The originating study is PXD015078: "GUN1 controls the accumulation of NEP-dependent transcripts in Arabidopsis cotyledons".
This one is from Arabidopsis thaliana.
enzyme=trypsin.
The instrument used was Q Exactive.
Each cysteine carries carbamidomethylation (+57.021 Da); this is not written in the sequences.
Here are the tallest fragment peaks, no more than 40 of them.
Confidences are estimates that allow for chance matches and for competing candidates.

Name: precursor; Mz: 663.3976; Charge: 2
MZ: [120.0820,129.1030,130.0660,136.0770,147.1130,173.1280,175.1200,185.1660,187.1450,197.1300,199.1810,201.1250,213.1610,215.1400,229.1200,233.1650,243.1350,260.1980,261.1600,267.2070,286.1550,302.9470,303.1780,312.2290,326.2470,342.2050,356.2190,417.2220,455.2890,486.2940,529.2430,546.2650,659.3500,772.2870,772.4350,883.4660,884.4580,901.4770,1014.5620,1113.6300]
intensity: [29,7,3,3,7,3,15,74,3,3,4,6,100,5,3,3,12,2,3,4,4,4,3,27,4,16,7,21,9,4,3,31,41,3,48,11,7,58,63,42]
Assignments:
- y1 +R, 175.1200
- y2 +Q, 303.1780
- y3 +N, 417.2220
- y4 +E, 546.2650
- y5 +L, 659.3500
- y6 +L, 772.4350
- y7 +E, 901.4770
- y8 +L, 1014.5620
- y9 +V, 1113.6300
- b2 +VL, 213.1610
- b3 +V, 312.2290
- y2-NH3, 286.1550
- y4-NH3, 529.2430
- y7-H2O, 883.4660
- y7-NH3, 884.4580
- a2, 185.1660
- int LE-CO, 215.1400
- int LE, 243.1350
- int LVL, 326.2470
- int VLE, 342.2050
- int LEL, 356.2190
- int LVLE, 455.2890
Proposed peptide: VLVLELLENQR
Posterior probability: 0.99
PTMs: none | Chemical formula: C59H104N16O18 | Error: +6.9 ppm | Intensity explained: 86% | Cleavages seen: 9 of 10 | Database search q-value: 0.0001 | Measured neutral mass: 1324.781 Da